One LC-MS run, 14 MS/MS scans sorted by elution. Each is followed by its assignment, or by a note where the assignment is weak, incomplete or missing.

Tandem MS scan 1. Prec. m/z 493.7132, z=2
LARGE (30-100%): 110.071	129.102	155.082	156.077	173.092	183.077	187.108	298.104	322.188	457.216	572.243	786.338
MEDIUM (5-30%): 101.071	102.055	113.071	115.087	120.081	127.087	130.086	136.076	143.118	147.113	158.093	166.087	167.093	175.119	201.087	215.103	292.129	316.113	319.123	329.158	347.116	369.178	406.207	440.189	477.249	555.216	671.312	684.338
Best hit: EADVDQD[-18.0106]GR
ID confidence: very likely, 85%
Lower-ranked matches: none found
Annotation: 175.119 = y1; 329.158 = y3; 457.216 = y4; 572.243 = y5; 671.312 = y6; 786.338 = y7; 201.087 = b2; 316.113 = b3; 158.093 = y1-NH3; 440.189 = y4-NH3; 555.216 = y5-NH3; 183.077 = b2-H2O; 298.104 = b3-H2O; 102.055 = a1; 173.092 = a2; 187.108 = int(DV-CO); 215.103 = int(DV); 101.071 = immonium Q

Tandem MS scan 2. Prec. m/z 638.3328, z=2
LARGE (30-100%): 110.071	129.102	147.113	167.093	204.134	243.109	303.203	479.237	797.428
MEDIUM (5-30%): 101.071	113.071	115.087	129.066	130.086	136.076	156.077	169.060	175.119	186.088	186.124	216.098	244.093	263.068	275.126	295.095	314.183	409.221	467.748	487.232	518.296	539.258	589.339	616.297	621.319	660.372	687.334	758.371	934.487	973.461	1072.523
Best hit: GQGVHHAASQVGK
ID confidence: near certain, 99%
Lower-ranked matches: none found
Annotation: 147.113 = y1; 204.134 = y2; 303.203 = y3; 518.296 = y5; 660.372 = y7; 797.428 = y8; 934.487 = y9; 467.748 = y9++; 186.088 = b2; 243.109 = b3; 479.237 = b5; 616.297 = b6; 687.334 = b7; 758.371 = b8; 973.461 = b10; 487.232 = b10++; 1072.523 = b11; 129.102 = y1-H2O; 130.086 = y1-NH3; 186.124 = y2-H2O; 169.060 = b2-NH3; 216.098 = int(SQ); 275.126 = int(HH); 101.071 = immonium Q; 110.071 = immonium H

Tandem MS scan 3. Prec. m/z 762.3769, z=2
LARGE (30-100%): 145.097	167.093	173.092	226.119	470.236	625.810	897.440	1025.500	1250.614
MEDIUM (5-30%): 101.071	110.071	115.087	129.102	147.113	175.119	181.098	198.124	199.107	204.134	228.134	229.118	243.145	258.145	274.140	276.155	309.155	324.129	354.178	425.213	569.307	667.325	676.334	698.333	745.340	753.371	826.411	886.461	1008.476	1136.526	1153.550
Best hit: TATPQQAQEVH[+57.0215]EK
ID confidence: likely, 75%
Lower-ranked matches: none found
Annotation: 147.113 = y1; 276.155 = y2; 470.236 = y3; 569.307 = y4; 897.440 = y7; 1025.500 = y8; 1153.550 = y9; 1250.614 = y10; 625.810 = y10++; 676.334 = y11++; 173.092 = b2; 274.140 = b3; 826.411 = b8; 129.102 = y1-H2O; 258.145 = y2-H2O; 1008.476 = y8-NH3; 1136.526 = y9-NH3; 667.325 = y11-H2O++; 145.097 = a2; 753.371 = prec-H2O++; 181.098 = int(TP-H2O); 198.124 = int(PQ-CO); 199.107 = int(TP); 226.119 = int(PQ); 229.118 = int(EV); 324.129 = int(H[+57.0215]E); 354.178 = int(PQQ); 425.213 = int(PQQA); 101.071 = immonium Q; 110.071 = immonium H

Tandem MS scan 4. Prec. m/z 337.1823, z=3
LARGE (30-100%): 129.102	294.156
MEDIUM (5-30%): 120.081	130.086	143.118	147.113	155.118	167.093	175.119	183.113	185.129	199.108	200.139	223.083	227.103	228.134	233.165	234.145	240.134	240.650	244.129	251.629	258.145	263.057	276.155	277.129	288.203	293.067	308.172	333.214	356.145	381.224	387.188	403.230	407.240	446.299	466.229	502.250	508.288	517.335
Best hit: [+57.0215]-VHLTPEEK
ID confidence: toss-up, 50%
Lower-ranked matches: VH[+57.0215]LTPEEK [long shot, 25%]
Annotation for the first candidate: 147.113 = y1; 276.155 = y2; 502.250 = y4; 251.629 = y4++; 294.156 = b2; 407.240 = b3; 508.288 = b4; 130.086 = y1-NH3; 258.145 = y2-H2O; 387.188 = y3-H2O; 129.102 = a1; 199.108 = int(TP); 227.103 = int(PE); 356.145 = int(PEE)

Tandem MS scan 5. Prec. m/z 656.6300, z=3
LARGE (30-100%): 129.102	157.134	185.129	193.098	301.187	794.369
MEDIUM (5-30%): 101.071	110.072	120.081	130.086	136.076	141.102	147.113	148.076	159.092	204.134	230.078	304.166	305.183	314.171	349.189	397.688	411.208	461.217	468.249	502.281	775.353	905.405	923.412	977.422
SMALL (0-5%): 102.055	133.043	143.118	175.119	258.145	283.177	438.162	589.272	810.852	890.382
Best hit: [+57.0215]-YKKPEC[+57.0215]QSDWQC[+57.0215]PGK
ID confidence: likely, 70%
Lower-ranked matches: none found
Annotation: 147.113 = y1; 204.134 = y2; 301.187 = y3; 461.217 = y4; 589.272 = y5; 775.353 = y6; 890.382 = y7; 977.422 = y8; 349.189 = b2; 129.102 = y1-H2O; 130.086 = y1-NH3; 283.177 = y3-H2O; 193.098 = a1; 101.071 = immonium Q; 102.055 = immonium E; 133.043 = immonium C(cam); 136.076 = immonium Y; 159.092 = immonium W

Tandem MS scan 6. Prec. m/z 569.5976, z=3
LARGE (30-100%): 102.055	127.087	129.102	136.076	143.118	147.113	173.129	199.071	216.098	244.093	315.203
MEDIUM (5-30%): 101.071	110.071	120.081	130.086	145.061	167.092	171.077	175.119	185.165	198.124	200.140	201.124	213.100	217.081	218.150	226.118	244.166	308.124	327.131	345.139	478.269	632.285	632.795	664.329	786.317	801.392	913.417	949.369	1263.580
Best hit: [+57.0215]-GETVSGGNFHGEYPAK
ID confidence: likely, 70%
Lower-ranked matches: none found
Annotation: 147.113 = y1; 218.150 = y2; 315.203 = y3; 478.269 = y4; 664.329 = y6; 801.392 = y7; 1263.580 = y12; 632.285 = y12++; 244.093 = b2; 345.139 = b3; 129.102 = y1-H2O; 130.086 = y1-NH3; 200.140 = y2-H2O; 201.124 = y2-NH3; 327.131 = b3-H2O; 216.098 = a2; 145.061 = int(SG); 102.055 = immonium E; 110.071 = immonium H; 120.081 = immonium F; 136.076 = immonium Y

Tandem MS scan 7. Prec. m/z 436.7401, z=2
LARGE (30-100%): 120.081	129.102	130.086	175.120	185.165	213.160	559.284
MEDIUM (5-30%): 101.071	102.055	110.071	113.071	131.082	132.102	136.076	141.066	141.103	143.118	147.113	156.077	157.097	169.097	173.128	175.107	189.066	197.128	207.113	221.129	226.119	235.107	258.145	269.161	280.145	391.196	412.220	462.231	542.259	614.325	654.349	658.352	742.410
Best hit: TVPE[+57.0215]IEK
ID confidence: long shot, 20%
Lower-ranked matches: [+57.0215]-TVPEIEK [long shot, 15%]
Annotation for the first candidate: 147.113 = y1; 129.102 = y1-H2O; 130.086 = y1-NH3; 258.145 = y2-H2O; 654.349 = y5-H2O; 173.128 = a2; 102.055 = immonium E

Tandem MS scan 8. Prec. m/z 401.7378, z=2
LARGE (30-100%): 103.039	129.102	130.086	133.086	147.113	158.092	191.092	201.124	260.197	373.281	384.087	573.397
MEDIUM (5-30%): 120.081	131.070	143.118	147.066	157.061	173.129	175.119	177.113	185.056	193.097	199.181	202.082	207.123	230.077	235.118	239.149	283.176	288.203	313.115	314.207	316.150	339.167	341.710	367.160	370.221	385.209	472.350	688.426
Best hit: [+57.0215]-GDTVLLK
ID confidence: very likely, 85%
Lower-ranked matches: none found
Annotation: 147.113 = y1; 260.197 = y2; 373.281 = y3; 472.350 = y4; 573.397 = y5; 688.426 = y6; 230.077 = b2; 129.102 = y1-H2O; 130.086 = y1-NH3; 313.115 = b3-H2O; 202.082 = a2; 314.207 = int(TVL); 316.150 = int(DTV)

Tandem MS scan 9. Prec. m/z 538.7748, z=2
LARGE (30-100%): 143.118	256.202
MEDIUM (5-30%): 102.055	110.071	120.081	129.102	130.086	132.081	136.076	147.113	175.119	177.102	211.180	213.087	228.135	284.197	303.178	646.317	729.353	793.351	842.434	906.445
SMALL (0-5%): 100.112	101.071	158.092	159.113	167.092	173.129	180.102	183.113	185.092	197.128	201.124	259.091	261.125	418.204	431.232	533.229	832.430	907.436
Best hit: [+57.0215]-LLM[+15.9949]LDDQR
ID confidence: likely, 75%
Lower-ranked matches: none found
Annotation: 175.119 = y1; 303.178 = y2; 418.204 = y3; 533.229 = y4; 646.317 = y5; 793.351 = y6; 284.197 = b2; 431.232 = b3; 158.092 = y1-NH3; 729.353 = y6-CH4SO; 842.434 = y7-CH4SO; 143.118 = a1; 256.202 = a2; 261.125 = int(LM[+15.9949]); 101.071 = immonium Q

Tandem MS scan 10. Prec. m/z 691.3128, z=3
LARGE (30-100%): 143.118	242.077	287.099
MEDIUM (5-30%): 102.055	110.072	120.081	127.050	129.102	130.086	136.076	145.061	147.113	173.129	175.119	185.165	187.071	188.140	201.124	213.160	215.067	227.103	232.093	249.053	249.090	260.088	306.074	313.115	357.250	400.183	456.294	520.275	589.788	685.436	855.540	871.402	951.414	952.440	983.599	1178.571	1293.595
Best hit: [+57.0215]-DSATM[+15.9949]SLDPEEEAEHPIK
ID confidence: long shot, 35%
Lower-ranked matches: none found
Annotation: 147.113 = y1; 357.250 = y3; 1178.571 = y10; 589.788 = y10++; 1293.595 = y11; 871.402 = y15++; 260.088 = b2; 129.102 = y1-H2O; 130.086 = y1-NH3; 242.077 = b2-H2O; 313.115 = b3-H2O; 145.061 = a1; 232.093 = a2; 102.055 = immonium E; 110.072 = immonium H

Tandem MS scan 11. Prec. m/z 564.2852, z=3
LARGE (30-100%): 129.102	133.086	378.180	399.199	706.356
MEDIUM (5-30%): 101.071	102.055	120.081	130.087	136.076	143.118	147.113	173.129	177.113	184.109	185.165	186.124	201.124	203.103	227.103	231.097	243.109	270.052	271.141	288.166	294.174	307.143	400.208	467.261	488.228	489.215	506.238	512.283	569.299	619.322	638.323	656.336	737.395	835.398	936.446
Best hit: [+57.0215]-VNQIGSVTESIQAC[+57.0215]K
ID confidence: long shot, 35%
Lower-ranked matches: [+57.0215]-VNQIGSVTESLQAC[+57.0215]K [long shot, 35%]
Annotation for the first candidate: 147.113 = y1; 307.143 = y2; 378.180 = y3; 506.238 = y4; 619.322 = y5; 706.356 = y6; 835.398 = y7; 936.446 = y8; 271.141 = b2; 399.199 = b3; 512.283 = b4; 569.299 = b5; 656.336 = b6; 130.087 = y1-NH3; 488.228 = y4-H2O; 489.215 = y4-NH3; 638.323 = b6-H2O; 737.395 = b7-H2O; 129.102 = a1; 173.129 = int(VT-CO); 201.124 = int(VT); 203.103 = int(TE-CO); 231.097 = int(TE); 243.109 = int(NQ); 101.071 = immonium Q; 102.055 = immonium E

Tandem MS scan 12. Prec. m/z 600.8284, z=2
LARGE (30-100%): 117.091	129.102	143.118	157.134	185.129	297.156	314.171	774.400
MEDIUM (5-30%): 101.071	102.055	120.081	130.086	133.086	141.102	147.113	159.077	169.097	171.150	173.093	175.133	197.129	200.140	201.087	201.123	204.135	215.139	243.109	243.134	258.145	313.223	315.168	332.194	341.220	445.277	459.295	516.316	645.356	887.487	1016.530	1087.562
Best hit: unidentified

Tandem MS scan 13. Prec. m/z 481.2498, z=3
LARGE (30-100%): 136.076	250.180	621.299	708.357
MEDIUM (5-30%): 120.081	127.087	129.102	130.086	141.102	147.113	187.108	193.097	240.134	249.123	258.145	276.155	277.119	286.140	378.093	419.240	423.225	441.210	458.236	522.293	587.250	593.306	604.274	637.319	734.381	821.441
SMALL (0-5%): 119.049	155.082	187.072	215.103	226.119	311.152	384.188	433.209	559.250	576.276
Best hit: [+57.0215]-KGTNYLADVFEK
ID confidence: likely, 70%
Lower-ranked matches: none found
Annotation: 147.113 = y1; 276.155 = y2; 423.225 = y3; 522.293 = y4; 637.319 = y5; 708.357 = y6; 821.441 = y7; 458.236 = b4; 621.299 = b5; 311.152 = b5++; 734.381 = b6; 129.102 = y1-H2O; 130.086 = y1-NH3; 258.145 = y2-H2O; 226.119 = b2-NH3; 441.210 = b4-NH3; 604.274 = b5-NH3; 593.306 = a5; 187.072 = int(AD); 187.108 = int(DV-CO); 215.103 = int(DV); 249.123 = int(FE-CO); 277.119 = int(FE); 286.140 = int(ADV); 433.209 = int(ADVF); 120.081 = immonium F; 136.076 = immonium Y

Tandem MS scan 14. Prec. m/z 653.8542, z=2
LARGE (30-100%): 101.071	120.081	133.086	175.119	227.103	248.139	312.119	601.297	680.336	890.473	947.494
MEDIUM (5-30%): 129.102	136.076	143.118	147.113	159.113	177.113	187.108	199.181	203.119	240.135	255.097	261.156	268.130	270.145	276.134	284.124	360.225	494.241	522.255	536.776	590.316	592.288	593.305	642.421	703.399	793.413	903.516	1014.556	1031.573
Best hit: [+57.0215]-AFQSLLTEVNK
ID confidence: likely, 65%
Lower-ranked matches: none found
Annotation: 147.113 = y1; 261.156 = y2; 360.225 = y3; 590.316 = y5; 703.399 = y6; 903.516 = y8; 1031.573 = y9; 276.134 = b2; 129.102 = y1-H2O; 1014.556 = y9-NH3; 101.071 = a1; 248.139 = a2; 120.081 = immonium F

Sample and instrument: The sample originates from Homo sapiens. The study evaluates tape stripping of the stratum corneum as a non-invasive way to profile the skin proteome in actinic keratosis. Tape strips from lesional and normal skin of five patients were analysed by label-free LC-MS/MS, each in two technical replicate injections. Tape-stripped stratum corneum; RapiGest extraction with sonication and heating, TCEP reduction, iodoacetamide alkylation, trypsin digestion, Oasis HLB desalting; label-free LC-MS/MS on Q Exactive. Proteolytic enzyme: trypsin. Run on Q Exactive, fragmented with HCD.